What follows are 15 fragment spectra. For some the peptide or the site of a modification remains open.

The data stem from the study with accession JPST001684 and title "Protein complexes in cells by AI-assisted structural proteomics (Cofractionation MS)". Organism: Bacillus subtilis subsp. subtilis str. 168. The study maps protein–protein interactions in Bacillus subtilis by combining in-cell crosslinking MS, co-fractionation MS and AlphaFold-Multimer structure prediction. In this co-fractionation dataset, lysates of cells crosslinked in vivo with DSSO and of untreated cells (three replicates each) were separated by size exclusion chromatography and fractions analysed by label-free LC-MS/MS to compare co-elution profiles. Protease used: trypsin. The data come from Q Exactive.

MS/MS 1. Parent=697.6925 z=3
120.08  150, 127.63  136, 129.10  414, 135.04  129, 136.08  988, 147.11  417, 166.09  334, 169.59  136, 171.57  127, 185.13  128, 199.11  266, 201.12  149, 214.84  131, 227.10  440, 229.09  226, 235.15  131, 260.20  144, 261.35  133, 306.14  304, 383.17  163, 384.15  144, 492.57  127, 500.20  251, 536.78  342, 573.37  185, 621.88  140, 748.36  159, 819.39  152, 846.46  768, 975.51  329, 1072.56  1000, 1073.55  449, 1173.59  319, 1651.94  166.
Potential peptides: {"GGNTAIAAYVTPESADIEALK": "90%"}
Mass error: +1.2 ppm
Protein match: Surfactin synthase subunit 1 (srfAA, P27206)
Taxon: Bacillus subtilis
Neutral mass: 2090.056 Da
Fragment ions: 129.10 -> y1-18, 136.08 -> immonium Y, 147.11 -> y1, 185.13 -> int(AI), 199.11 -> int(TP), 201.12 -> int(VT), 227.10 -> int(PE), 229.09 -> b3, 260.20 -> y2, 306.14 -> int(AAY), 383.17 -> b5-18, 384.15 -> b5-17, 500.20 -> int(PESAD), 536.78 -> y10^2+, 573.37 -> y5, 819.39 -> b9, 846.46 -> y8, 975.51 -> y9, 1072.56 -> y10, 1173.59 -> y11

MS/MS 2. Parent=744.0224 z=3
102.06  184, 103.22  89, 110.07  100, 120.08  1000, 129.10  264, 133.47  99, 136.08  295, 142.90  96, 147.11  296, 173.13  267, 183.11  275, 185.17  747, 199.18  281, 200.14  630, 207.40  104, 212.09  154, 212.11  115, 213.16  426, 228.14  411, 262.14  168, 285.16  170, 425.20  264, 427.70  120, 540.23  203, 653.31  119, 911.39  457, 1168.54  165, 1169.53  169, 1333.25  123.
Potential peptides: {"VIDGPFANFTGSIEEIDYDK": "90%"}
Mass error: -1.1 ppm
Protein match: Transcription termination/antitermination protein NusG (nusG, Q06795)
Taxon: Bacillus subtilis
Neutral mass: 2229.045 Da
Fragment ions: 102.06 -> immonium E, 120.08 -> immonium F, 129.10 -> y1-18, 136.08 -> immonium Y, 147.11 -> y1, 185.17 -> a2, 213.16 -> b2, 262.14 -> y2, 425.20 -> y3, 540.23 -> y4, 653.31 -> y5, 911.39 -> y7, 1168.54 -> y10

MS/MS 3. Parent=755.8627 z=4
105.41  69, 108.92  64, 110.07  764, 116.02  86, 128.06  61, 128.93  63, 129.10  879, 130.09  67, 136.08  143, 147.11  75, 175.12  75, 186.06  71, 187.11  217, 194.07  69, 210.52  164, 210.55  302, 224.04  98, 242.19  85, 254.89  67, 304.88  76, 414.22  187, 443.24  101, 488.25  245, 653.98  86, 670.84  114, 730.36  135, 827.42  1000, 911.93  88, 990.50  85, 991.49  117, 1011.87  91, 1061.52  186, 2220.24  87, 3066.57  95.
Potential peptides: {"KLEEETNKEEGC[+71.0371]ITFHAYPLEPSER": "90%"}
Protein match: Uncharacterized protein YjcS (yjcS, O31641)
Taxon: Bacillus subtilis
Neutral mass: 3019.422 Da
Fragment ions: 110.07 -> immonium H, 136.08 -> immonium Y, 175.12 -> y1, 242.19 -> b2, 414.22 -> y7^2+, 488.25 -> y4, 653.98 -> b16^3+, 730.36 -> b6, 827.42 -> y7, 911.93 -> b15^2+, 990.50 -> y8, 1061.52 -> y9

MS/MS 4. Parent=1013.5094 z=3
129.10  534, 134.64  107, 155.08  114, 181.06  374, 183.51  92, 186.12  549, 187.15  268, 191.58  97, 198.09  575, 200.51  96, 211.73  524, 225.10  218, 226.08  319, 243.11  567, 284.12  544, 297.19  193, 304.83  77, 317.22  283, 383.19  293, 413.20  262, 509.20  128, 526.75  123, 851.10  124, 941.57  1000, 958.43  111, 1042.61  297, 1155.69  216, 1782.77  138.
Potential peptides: {"QNPGEVC[+71.0371]PAKWEEGGETLTPSLDLVGKI": "60%"}
Neutral mass: 3037.506 Da
Fragment ions: 225.10 -> b2-18, 226.08 -> b2-17, 243.11 -> b2, 284.12 -> int(PGE), 297.19 -> int(PAK), 317.22 -> y3, 383.19 -> int(PGEV), 413.20 -> int(PSLD), 509.20 -> b5-17, 941.57 -> y9, 1042.61 -> y10, 1155.69 -> y11, 1782.77 -> b16

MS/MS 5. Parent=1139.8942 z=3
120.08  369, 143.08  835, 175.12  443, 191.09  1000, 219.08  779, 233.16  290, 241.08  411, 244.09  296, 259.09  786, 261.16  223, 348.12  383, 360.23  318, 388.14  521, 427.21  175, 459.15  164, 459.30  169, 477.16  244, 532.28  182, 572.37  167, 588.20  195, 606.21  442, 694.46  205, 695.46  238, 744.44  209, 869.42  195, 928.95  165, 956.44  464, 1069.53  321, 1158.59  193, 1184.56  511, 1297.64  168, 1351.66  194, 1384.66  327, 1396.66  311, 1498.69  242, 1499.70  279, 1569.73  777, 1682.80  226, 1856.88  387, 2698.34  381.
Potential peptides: {"SMEEEIGDVLFVLVC[+71.0371]LANSLDISLEEAHDR": "45%", "SMEEELGDVLFVLVC[+71.0371]LANSLDISLEEAHDR": "45%"}
These differ only by I and L, which have the same mass.
Neutral mass: 3416.661 Da
Fragment ions, taking the likeliest candidate: 120.08 -> immonium F, 175.12 -> y1, 191.09 -> a2, 219.08 -> b2, 233.16 -> int(LF-28), 241.08 -> int(EE-18), 259.09 -> int(EE), 261.16 -> int(LF), 348.12 -> b3, 360.23 -> int(VLF), 388.14 -> int(EEE), 427.21 -> y3, 459.15 -> b4-18, 459.30 -> int(VLFV), 477.16 -> b4, 588.20 -> b5-18, 606.21 -> b5, 869.42 -> y7, 928.95 -> y16^2+, 956.44 -> y8, 1069.53 -> y9, 1184.56 -> y10, 1297.64 -> y11, 1384.66 -> y12, 1498.69 -> y13, 1569.73 -> y14, 1856.88 -> y16

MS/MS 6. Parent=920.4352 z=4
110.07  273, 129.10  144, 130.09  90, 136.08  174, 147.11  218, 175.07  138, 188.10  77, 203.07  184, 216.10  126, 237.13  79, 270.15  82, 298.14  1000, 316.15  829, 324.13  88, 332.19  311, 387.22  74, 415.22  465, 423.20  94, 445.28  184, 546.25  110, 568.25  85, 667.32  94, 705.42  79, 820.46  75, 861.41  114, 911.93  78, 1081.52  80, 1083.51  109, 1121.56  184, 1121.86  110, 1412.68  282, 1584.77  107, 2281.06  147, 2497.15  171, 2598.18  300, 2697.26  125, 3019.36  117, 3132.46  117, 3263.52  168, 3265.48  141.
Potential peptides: {"DSLVMLGEHVTTDAGTGC[+71.0371]VHTAPGHGEDDFIIGQK": "90%"}
Protein match: Isoleucine--tRNA ligase (ileS, Q45477)
Taxon: Bacillus subtilis
Neutral mass: 3677.712 Da
Fragment ions: 110.07 -> immonium H, 129.10 -> y1-18, 130.09 -> y1-17, 147.11 -> y1, 175.07 -> a2, 203.07 -> b2, 216.10 -> int(GTG), 237.13 -> int(HV), 270.15 -> int(TAP), 298.14 -> b3-18, 316.15 -> b3, 324.13 -> int(GEH), 332.19 -> y3, 387.22 -> a4, 415.22 -> b4, 423.20 -> int(GEHV), 445.28 -> y4, 546.25 -> b5, 705.42 -> y6, 820.46 -> y7, 861.41 -> y16^2+, 1121.56 -> y10, 1121.86 -> y32^3+, 1412.68 -> y13, 1584.77 -> y15, 2281.06 -> y22, 2497.15 -> y24, 2598.18 -> y25, 2697.26 -> y26

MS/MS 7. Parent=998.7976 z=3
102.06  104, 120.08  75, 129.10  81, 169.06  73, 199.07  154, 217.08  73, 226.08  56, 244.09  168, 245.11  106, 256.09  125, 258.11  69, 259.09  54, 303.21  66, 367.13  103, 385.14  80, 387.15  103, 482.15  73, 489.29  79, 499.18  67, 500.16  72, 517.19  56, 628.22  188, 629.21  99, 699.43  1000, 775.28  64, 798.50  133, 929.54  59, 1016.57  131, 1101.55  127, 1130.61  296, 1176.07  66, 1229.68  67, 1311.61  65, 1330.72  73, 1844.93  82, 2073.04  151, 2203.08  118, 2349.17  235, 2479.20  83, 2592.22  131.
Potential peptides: {"EGSENEFEEVQEEQTVNSMVPIWRK": "99%"}
Mass error: -0.1 ppm
Protein match: Chaperone protein HtpG (htpG, P46208)
Taxon: Bacillus subtilis
Neutral mass: 2993.371 Da
Fragment ions: 102.06 -> a1, 120.08 -> immonium F, 129.10 -> y1-18, 169.06 -> b2-18, 199.07 -> int(SE-18), 217.08 -> int(SE), 226.08 -> int(EN-18), 244.09 -> int(EN), 256.09 -> b3-18, 258.11 -> int(QE), 259.09 -> int(EE), 303.21 -> y2, 385.14 -> b4-18, 387.15 -> int(QEE), 489.29 -> y3, 499.18 -> b5-18, 500.16 -> b5-17, 517.19 -> b5, 628.22 -> b6-18, 629.21 -> b6-17, 699.43 -> y5, 775.28 -> b7-18, 798.50 -> y6, 929.54 -> y7, 1016.57 -> y8, 1101.55 -> y18^2+, 1130.61 -> y9, 1229.68 -> y10, 1330.72 -> y11, 1844.93 -> y15, 2073.04 -> y17, 2349.17 -> y19, 2592.22 -> y21

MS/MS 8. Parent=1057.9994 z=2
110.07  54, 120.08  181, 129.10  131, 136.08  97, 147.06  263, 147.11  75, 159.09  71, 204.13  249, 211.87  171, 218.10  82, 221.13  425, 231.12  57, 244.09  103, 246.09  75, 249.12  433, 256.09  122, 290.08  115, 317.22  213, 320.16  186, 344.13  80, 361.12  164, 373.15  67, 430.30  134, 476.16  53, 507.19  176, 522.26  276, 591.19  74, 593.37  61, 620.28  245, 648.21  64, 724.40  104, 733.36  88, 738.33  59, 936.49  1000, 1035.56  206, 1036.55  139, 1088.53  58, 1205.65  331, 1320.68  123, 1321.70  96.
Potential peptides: {"TFAC[+71.0371]DWDGIVPDMYILGK": "90%"}
Protein match: Ornithine aminotransferase (rocD, P38021)
Taxon: Bacillus subtilis
Neutral mass: 2113.984 Da
Fragment ions: 120.08 -> immonium F, 129.10 -> y1-18, 136.08 -> immonium Y, 147.11 -> y1, 159.09 -> immonium W, 204.13 -> y2, 218.10 -> int(AC[+71.0371]-28), 221.13 -> a2, 231.12 -> b2-18, 246.09 -> int(AC[+71.0371]), 249.12 -> b2, 290.08 -> int(C[+71.0371]D), 317.22 -> y3, 320.16 -> b3, 344.13 -> int(PDM), 361.12 -> int(AC[+71.0371]D), 430.30 -> y4, 476.16 -> int(C[+71.0371]DW), 507.19 -> int(PDMY), 591.19 -> int(C[+71.0371]DWD), 593.37 -> y5, 620.28 -> int(PDMYI), 724.40 -> y6, 733.36 -> int(PDMYIL), 936.49 -> y8, 1035.56 -> y9

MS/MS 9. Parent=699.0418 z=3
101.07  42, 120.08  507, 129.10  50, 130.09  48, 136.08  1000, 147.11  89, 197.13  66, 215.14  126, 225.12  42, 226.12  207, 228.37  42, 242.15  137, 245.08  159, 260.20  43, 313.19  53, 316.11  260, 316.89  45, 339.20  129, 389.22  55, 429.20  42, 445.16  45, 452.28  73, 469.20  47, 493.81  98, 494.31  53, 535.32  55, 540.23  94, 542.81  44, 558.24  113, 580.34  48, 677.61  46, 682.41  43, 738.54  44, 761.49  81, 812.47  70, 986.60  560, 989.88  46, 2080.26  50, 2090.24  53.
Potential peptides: {"EIDEAIQFYPQLIQFLK": "90%"}
Mass error: -0.1 ppm
Protein match: Flagellum-specific ATP synthase (fliI, P23445)
Taxon: Bacillus subtilis
Neutral mass: 2094.104 Da
Fragment ions: 101.07 -> immonium Q, 120.08 -> immonium F, 129.10 -> y1-18, 130.09 -> y1-17, 136.08 -> immonium Y, 147.11 -> y1, 215.14 -> a2, 225.12 -> b2-18, 226.12 -> int(PQ), 242.15 -> int(IQ), 245.08 -> int(DE), 313.19 -> int(AIQ), 316.11 -> int(DEA), 339.20 -> int(PQL), 389.22 -> int(IQF), 429.20 -> int(IDEA), 452.28 -> int(PQLI), 469.20 -> b4-18, 493.81 -> y8^2+, 535.32 -> y4, 540.23 -> b5-18, 558.24 -> b5, 580.34 -> int(PQLIQ), 761.49 -> y6, 986.60 -> y8

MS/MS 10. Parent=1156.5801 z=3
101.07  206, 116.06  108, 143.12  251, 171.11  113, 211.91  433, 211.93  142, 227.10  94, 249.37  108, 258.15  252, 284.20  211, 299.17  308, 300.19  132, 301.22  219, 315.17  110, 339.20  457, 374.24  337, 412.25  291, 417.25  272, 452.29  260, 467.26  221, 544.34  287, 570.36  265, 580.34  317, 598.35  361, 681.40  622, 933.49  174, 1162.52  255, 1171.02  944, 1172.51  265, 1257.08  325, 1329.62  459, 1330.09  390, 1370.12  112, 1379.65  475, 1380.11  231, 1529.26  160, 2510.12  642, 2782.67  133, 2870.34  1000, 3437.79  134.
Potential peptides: {"LGIQSVIVFGIPEEKDDC[+71.0371]GTQAYHDHGIVQK": "90%"}
Protein match: Delta-aminolevulinic acid dehydratase (hemB, P30950)
Taxon: Bacillus subtilis
Neutral mass: 3466.718 Da
Fragment ions: 101.07 -> immonium Q, 143.12 -> a2, 171.11 -> b2, 227.10 -> int(PE), 258.15 -> y2-17, 284.20 -> b3, 299.17 -> int(GIQ), 300.19 -> int(SVI), 374.24 -> y3, 412.25 -> b4, 417.25 -> int(IVFG), 544.34 -> y5, 570.36 -> a6, 580.34 -> b6-18, 598.35 -> b6, 681.40 -> y6, 933.49 -> y8, 1162.52 -> y20-17^2+, 1171.02 -> y20^2+, 1329.62 -> y23^2+, 1370.12 -> y24-18^2+, 1379.65 -> y12-17, 2870.34 -> y25

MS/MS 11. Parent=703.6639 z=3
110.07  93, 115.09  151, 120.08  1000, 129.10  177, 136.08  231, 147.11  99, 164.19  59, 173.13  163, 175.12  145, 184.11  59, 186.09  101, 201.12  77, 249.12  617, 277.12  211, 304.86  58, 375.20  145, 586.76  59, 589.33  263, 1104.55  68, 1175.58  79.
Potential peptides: {"FEELYDHAAETVDTIAER": "90%"}
Mass error: +0.0 ppm
Protein match: Metalloregulation DNA-binding stress protein (mrgA, P37960)
Taxon: Bacillus subtilis
Neutral mass: 2107.970 Da
Fragment ions: 110.07 -> immonium H, 120.08 -> immonium F, 136.08 -> immonium Y, 173.13 -> int(TV-28), 175.12 -> y1, 201.12 -> int(TV), 249.12 -> a2, 277.12 -> b2, 375.20 -> y3, 589.33 -> y5, 1104.55 -> y10, 1175.58 -> y11

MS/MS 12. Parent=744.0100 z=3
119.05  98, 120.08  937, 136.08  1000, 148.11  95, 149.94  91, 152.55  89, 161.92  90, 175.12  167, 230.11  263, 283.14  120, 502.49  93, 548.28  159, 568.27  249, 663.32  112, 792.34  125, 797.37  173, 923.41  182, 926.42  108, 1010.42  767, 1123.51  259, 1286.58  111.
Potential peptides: {"QGDPGITQFYLSMEDELMR": "99%"}
Mass error: -0.0 ppm
Protein match: Protein translocase subunit SecA (secA, P28366)
Taxon: Bacillus subtilis
Neutral mass: 2229.008 Da
Fragment ions: 120.08 -> immonium F, 136.08 -> immonium Y, 175.12 -> y1, 230.11 -> int(TQ), 548.28 -> y4, 568.27 -> b6, 663.32 -> y5, 792.34 -> y6, 797.37 -> b8, 923.41 -> y7, 926.42 -> b9-18, 1010.42 -> y8, 1123.51 -> y9, 1286.58 -> y10

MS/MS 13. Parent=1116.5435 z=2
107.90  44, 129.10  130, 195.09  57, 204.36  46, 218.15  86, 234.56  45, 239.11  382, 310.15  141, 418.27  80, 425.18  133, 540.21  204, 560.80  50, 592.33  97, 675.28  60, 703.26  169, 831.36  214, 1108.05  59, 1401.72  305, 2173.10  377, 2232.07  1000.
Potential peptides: {"THADDYKPEDLQNISSSIAK": "90%"}
Mass error: +0.8 ppm
Protein match: Protein hit (hit, O07513)
Taxon: Bacillus subtilis
Neutral mass: 2231.072 Da
Fragment ions: 129.10 -> y1-18, 218.15 -> y2, 239.11 -> b2, 310.15 -> b3, 418.27 -> y4, 425.18 -> b4, 540.21 -> b5, 592.33 -> y6, 675.28 -> a6, 703.26 -> b6, 831.36 -> b7, 1401.72 -> y13, 2232.07 -> precursor

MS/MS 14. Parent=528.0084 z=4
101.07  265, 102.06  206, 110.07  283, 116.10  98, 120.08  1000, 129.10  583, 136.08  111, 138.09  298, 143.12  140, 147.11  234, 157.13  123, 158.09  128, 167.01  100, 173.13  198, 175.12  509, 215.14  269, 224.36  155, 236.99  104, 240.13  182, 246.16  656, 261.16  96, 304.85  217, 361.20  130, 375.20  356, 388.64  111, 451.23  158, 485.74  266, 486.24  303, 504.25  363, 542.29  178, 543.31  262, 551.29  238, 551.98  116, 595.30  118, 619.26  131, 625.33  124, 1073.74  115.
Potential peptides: {"ELDRHLHSLFQNDEEAR": "90%"}
Mass error: +0.5 ppm
Protein match: Phosphoserine phosphatase RsbP (rsbP, O07014)
Taxon: Bacillus subtilis
Neutral mass: 2108.004 Da
Fragment ions: 101.07 -> immonium Q, 102.06 -> a1, 110.07 -> immonium H, 120.08 -> immonium F, 158.09 -> y1-17, 175.12 -> y1, 215.14 -> a2, 246.16 -> y2, 375.20 -> y3, 451.23 -> b7^2+, 485.74 -> b8-18^2+, 486.24 -> b8-17^2+, 504.25 -> y4, 542.29 -> b9-18^2+, 551.29 -> b9^2+, 619.26 -> y5

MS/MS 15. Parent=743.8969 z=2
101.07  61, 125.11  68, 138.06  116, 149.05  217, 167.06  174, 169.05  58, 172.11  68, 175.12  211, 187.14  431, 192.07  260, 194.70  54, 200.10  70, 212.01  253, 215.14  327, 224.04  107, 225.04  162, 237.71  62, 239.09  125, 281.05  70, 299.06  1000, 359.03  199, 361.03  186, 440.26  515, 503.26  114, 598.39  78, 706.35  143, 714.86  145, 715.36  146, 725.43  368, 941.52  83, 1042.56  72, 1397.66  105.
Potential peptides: {"TLTETSGQTKPPAR": "90%"}
Mass error: +0.4 ppm
Protein match: DNA topoisomerase 3 (topB, P96583)
Taxon: Bacillus subtilis
Neutral mass: 1485.779 Da
Fragment ions: 101.07 -> immonium Q, 175.12 -> y1, 187.14 -> a2, 215.14 -> b2, 440.26 -> y4, 941.52 -> y9